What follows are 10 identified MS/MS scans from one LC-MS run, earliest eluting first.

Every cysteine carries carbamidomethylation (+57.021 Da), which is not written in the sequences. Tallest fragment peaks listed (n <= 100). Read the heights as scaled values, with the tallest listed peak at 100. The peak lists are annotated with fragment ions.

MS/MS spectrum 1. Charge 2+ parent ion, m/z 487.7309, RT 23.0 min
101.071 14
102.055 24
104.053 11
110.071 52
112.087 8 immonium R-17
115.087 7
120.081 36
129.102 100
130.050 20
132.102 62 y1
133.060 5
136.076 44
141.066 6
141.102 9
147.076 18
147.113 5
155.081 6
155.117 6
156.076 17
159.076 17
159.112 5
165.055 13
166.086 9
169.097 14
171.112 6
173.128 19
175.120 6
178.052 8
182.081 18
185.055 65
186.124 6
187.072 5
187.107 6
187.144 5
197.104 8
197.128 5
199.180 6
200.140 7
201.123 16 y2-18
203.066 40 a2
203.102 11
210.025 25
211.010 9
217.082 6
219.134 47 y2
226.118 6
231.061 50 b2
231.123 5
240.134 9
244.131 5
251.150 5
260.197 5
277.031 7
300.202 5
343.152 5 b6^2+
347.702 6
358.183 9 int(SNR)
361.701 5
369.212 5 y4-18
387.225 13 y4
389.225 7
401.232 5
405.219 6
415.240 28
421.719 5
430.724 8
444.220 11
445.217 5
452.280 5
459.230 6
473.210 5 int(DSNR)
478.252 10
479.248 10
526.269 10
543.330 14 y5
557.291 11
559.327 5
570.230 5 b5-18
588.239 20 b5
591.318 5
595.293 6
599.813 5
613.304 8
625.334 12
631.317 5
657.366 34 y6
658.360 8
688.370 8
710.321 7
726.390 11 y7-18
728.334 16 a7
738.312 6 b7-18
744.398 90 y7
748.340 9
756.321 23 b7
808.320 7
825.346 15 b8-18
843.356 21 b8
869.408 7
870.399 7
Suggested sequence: DDSNRPASL
P(correct): 99%

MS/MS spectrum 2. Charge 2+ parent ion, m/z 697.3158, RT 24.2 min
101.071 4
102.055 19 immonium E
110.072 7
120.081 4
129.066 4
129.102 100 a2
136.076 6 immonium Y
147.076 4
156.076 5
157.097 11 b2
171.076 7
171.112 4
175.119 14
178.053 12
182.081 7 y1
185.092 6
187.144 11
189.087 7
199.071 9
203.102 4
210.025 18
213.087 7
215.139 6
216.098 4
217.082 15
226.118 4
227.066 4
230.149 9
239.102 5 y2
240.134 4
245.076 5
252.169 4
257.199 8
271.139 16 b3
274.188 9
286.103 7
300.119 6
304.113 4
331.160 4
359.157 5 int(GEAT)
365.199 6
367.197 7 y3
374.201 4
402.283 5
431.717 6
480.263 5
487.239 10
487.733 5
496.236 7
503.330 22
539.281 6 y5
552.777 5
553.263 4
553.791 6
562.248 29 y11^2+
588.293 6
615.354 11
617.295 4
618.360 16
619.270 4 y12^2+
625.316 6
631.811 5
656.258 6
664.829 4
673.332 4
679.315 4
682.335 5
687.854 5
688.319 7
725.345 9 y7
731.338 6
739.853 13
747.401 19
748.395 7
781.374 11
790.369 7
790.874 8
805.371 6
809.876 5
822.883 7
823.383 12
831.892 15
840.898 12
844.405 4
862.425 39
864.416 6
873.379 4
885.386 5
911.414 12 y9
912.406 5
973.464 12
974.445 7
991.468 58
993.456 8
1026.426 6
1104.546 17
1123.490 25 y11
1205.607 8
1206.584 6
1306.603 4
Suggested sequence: VGNPDGEGEATKGY
P(correct): 99%

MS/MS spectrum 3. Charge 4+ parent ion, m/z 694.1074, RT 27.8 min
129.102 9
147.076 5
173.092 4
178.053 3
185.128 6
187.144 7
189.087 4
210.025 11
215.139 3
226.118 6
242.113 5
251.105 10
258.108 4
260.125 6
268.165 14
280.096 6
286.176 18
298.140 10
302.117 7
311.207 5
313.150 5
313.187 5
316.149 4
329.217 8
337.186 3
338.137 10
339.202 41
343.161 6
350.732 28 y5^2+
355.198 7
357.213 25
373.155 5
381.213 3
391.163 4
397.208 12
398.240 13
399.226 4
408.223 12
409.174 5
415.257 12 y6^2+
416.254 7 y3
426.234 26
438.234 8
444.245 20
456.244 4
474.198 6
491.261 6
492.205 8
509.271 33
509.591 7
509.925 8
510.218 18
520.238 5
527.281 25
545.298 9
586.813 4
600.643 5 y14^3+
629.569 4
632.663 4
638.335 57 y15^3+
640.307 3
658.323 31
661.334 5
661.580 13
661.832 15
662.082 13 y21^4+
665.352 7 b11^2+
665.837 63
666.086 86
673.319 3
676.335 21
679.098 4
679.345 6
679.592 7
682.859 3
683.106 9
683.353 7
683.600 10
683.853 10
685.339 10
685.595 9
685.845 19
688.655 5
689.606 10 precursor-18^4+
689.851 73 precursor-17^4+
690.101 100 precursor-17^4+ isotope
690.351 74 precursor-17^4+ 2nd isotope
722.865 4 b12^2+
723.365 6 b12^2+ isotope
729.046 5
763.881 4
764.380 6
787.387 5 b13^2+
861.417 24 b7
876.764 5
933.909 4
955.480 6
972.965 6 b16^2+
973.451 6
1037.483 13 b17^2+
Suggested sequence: KGQFERDLQARDEQNEEKRRQL
P(correct): 90%

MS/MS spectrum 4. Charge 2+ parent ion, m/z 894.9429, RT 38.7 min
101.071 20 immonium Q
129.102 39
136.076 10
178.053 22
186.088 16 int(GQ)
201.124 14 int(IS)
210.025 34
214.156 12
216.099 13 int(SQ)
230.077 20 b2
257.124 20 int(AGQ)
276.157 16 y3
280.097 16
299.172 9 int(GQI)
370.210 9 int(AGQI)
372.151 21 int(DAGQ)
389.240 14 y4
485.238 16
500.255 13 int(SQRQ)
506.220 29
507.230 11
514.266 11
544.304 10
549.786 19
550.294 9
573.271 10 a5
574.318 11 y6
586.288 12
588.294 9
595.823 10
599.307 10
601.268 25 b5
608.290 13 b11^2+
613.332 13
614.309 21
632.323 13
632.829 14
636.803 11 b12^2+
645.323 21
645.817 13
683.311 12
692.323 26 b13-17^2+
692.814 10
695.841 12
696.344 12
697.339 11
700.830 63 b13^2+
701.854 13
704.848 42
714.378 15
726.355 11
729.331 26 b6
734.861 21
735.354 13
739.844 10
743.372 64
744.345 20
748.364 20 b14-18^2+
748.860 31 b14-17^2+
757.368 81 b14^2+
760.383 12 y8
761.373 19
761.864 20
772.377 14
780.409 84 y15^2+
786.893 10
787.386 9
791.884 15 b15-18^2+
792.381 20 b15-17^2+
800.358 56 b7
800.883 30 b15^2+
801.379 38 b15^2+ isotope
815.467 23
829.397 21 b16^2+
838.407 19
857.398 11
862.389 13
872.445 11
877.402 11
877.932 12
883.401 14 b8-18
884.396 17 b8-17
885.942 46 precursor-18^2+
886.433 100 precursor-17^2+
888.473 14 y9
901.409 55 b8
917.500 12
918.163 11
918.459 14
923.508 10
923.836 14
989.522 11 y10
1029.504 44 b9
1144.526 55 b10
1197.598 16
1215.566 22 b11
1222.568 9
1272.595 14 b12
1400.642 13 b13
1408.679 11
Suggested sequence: NDSQRQATKDAGQISGL
P(correct): 99%

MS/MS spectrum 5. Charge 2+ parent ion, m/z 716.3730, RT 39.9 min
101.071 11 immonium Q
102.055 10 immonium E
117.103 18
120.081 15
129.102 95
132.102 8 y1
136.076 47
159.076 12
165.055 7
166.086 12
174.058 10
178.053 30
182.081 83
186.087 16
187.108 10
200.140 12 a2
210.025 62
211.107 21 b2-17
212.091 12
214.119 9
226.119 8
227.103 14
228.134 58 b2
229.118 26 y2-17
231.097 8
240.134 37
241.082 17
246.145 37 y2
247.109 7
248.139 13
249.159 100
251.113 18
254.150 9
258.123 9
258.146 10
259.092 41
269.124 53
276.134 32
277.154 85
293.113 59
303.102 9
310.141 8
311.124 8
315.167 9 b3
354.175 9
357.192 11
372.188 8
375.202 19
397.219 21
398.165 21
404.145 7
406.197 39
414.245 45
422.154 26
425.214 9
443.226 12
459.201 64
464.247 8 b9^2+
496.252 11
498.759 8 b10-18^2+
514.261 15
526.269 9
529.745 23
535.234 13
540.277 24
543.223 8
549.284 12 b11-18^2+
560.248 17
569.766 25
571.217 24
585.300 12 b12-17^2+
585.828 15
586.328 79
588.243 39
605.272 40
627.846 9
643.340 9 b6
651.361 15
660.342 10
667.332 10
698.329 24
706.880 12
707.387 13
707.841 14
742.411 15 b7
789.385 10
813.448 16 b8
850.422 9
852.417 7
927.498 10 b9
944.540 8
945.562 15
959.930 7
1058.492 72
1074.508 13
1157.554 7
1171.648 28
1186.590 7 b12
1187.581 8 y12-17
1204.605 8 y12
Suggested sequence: VQSAKEVANSTANL
P(correct): 90%

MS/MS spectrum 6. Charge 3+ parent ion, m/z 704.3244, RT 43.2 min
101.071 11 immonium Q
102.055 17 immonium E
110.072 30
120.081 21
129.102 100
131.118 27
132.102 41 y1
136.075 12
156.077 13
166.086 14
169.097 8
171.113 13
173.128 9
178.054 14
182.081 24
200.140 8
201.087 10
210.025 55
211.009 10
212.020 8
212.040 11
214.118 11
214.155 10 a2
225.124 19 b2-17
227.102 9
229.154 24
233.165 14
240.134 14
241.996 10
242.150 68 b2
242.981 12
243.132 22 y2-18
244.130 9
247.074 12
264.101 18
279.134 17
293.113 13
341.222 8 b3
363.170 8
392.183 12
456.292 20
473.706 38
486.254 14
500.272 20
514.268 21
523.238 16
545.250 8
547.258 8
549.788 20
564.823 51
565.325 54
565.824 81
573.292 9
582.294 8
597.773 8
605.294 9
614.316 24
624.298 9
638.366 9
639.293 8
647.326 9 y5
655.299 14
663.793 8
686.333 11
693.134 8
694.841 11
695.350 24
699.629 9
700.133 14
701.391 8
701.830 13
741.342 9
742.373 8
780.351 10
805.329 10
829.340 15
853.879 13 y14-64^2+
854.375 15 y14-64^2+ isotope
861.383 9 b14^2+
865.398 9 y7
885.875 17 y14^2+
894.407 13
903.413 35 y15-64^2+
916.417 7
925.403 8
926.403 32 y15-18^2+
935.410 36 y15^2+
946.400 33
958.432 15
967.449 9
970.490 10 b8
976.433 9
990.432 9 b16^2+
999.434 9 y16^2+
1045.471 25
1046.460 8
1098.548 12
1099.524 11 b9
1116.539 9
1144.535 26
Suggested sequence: LQVSRQEEEM(ox)M(ox)AKEEEL
P(correct): 99%

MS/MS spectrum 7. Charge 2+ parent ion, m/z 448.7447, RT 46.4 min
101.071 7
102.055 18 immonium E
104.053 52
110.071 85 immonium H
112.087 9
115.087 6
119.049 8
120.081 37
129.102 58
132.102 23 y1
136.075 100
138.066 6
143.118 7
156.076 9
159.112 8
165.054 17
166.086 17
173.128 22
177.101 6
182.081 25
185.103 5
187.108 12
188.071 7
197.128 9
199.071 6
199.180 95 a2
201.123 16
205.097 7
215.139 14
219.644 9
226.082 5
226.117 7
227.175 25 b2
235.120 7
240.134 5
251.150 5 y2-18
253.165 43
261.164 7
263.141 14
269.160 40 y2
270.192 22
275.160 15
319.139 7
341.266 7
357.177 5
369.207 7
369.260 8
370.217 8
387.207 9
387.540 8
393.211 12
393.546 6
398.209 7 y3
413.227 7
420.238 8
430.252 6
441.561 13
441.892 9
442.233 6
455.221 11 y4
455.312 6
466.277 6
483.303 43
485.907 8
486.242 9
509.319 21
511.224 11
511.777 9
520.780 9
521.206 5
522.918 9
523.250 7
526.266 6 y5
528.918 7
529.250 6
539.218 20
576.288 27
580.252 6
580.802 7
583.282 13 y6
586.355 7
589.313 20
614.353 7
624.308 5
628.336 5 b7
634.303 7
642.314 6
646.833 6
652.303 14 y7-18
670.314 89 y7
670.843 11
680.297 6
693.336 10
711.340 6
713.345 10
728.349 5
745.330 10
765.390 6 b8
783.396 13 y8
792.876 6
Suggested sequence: LLSGAGEHL
P(correct): 99%

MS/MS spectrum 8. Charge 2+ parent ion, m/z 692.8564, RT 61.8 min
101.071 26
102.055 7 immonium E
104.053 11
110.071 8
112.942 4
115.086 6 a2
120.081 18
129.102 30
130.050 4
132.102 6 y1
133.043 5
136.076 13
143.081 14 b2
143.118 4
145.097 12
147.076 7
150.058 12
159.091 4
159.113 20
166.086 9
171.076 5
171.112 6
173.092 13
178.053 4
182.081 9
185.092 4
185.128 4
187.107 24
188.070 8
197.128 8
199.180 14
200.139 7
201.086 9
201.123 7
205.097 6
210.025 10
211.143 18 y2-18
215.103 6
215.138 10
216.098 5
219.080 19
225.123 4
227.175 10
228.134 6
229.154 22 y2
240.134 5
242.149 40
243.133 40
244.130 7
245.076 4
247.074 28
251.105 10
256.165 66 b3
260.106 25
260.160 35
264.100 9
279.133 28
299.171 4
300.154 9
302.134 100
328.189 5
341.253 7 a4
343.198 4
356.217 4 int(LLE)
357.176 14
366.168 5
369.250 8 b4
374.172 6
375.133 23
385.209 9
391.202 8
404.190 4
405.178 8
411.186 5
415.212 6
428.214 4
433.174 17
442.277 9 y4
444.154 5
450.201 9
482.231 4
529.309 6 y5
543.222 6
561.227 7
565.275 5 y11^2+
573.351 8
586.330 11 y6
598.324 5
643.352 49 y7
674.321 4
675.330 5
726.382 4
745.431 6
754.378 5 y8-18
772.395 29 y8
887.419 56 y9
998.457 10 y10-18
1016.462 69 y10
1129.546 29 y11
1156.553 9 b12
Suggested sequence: AALLEDEGGSGRPL
P(correct): 99%

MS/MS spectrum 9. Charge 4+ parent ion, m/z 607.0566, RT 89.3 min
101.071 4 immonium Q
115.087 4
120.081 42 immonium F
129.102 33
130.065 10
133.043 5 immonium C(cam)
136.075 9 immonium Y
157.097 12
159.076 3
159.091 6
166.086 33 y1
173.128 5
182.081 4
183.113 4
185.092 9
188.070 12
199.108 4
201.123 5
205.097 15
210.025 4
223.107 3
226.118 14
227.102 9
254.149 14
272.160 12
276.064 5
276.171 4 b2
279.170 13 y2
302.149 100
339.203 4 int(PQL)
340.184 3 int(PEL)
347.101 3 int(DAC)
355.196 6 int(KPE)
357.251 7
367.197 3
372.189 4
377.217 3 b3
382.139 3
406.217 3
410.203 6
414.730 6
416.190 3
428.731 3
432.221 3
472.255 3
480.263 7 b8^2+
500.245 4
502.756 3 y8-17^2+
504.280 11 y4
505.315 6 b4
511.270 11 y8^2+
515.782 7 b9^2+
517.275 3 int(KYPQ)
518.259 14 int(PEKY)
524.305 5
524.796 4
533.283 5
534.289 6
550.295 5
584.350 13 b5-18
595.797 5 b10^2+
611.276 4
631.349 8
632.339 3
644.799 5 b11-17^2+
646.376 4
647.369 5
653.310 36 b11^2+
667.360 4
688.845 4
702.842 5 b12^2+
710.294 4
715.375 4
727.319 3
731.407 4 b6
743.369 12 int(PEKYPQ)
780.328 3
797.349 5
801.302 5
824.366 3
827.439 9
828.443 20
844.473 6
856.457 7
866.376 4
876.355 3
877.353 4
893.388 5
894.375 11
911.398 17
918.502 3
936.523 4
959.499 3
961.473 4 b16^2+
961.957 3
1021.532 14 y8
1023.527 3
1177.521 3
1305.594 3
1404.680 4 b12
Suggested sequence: KFTKPELDACDVPEKYPQLF
P(correct): 99%
Another precursor seems to contribute: SPPQSNWNPW (2+), giving 185.092 -> b2, 205.097 -> y1, 302.149 -> y2, 410.203 -> b4, 416.190 -> y3, 611.276 -> b6, 911.398 -> b8

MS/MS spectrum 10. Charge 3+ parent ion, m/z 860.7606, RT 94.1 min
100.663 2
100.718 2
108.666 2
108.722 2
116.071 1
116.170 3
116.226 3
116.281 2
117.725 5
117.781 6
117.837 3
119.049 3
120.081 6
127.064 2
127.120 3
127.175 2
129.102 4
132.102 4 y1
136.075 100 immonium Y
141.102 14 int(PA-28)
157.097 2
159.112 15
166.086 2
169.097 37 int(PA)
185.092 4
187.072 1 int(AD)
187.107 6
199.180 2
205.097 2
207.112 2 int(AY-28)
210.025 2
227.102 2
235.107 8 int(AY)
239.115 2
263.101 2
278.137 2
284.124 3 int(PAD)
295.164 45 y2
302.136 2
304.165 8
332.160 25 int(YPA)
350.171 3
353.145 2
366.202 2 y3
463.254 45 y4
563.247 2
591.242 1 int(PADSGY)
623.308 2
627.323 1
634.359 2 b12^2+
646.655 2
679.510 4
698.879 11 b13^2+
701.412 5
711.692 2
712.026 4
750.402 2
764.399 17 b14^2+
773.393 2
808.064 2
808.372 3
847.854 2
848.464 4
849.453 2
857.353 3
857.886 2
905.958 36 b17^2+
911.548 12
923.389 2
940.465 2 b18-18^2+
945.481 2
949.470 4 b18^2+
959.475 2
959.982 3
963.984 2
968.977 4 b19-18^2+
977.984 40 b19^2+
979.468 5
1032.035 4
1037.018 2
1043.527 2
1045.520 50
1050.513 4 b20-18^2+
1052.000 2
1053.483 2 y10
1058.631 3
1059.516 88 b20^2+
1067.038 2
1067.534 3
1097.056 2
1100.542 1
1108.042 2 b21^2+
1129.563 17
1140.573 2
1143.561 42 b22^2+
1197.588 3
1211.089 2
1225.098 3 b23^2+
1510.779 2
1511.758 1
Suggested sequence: AEALREISGRLAEMPADSGYPAYL
P(correct): 90%

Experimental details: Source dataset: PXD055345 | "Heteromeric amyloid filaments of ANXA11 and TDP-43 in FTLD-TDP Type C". Sample origin: Homo sapiens. Experimental condition: material: prefrontal cortex, sarkosyl-insoluble filament extract; clinical group: FTLD-TDP type C; extract: sarkosyl-insoluble, chymotrypsin digest; fraction: 1. The enzyme used for digestion was chymotrypsin. How were the spectra acquired? On Q Exactive Plus, using HCD.